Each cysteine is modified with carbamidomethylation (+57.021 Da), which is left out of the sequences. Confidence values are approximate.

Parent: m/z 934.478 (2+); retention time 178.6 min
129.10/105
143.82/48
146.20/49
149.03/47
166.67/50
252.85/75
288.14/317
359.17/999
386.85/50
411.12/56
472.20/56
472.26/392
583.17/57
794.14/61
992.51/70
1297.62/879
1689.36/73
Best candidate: (carb)-LMALVPFMTEFQLER, probability 40%
Neutral mass: 1866.941 Da
Ions assigned: 1297.62 y10; 288.14 b2; 359.17 b3; 472.26 b4; 129.10 a1

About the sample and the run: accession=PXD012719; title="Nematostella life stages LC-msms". The sample under study is from Nematostella vectensis. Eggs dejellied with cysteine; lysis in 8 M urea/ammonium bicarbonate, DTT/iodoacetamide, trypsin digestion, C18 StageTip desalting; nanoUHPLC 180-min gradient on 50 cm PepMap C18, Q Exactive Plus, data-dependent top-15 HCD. The sample was digested using trypsin. Fragmentation: HCD.